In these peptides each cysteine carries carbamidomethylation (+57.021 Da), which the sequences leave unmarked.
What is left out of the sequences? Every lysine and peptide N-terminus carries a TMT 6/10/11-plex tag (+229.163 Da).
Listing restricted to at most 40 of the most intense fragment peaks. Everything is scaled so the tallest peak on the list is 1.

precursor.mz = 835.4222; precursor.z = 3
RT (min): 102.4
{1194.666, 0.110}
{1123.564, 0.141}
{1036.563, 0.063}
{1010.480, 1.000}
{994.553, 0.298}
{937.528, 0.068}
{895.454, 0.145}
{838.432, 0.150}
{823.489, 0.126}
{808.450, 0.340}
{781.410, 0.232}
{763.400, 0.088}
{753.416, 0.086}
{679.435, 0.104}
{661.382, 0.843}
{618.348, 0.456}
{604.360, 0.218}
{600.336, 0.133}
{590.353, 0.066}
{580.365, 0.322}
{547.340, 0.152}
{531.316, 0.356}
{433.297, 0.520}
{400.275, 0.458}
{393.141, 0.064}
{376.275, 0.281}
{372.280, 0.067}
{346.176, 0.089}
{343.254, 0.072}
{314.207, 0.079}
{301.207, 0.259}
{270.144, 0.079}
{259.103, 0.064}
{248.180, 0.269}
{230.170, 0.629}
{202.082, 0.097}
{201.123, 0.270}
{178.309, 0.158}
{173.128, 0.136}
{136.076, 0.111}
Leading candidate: AVMSYGGDLSNGSDLFGGNGK
Match confidence: almost certain, 99%
Mods: only the fixed ones
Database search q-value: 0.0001
Protein: Keratin, type I cytoskeletal 20 (Krt20, Q9D312)
Protein positions: 58-78
Species: Mus musculus
Precursor neutral mass: 2503.245 Da
Residues the ladder does not order: S10-S13, D14-L15
Matched peaks:
- 136.076: immonium Y
- 173.128: internal LS-CO
- 201.123: internal LS
- 202.082: internal SN
- 230.170: intact tag
- 259.103: internal SNG
- 301.207: b1+
- 372.280: a2+
- 376.275: y1+
- 393.141: internal YGGD
- 400.275: b2+
- 433.297: y2+
- 531.316: b3+
- 547.340: y3+
- 590.353: a4+
- 600.336: b4-H2O+
- 604.360: y4+
- 618.348: b4+
- 661.382: y5+
- 753.416: a5+
- 763.400: b5-H2O+
- 781.410: b5+
- 808.450: y6+
- 838.432: b6+
- 895.454: b7+
- 1010.480: b8+
- 1036.563: y8+
- 1123.564: b9+

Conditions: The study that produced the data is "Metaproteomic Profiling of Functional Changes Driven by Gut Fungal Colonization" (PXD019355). The sample was prepared from Mus musculus. Experimental condition: material: jejunal tissue. Proteins were subjected to digestion with trypsin. The fragmentation method was HCD, and the measurements were made on Orbitrap Fusion Lumos.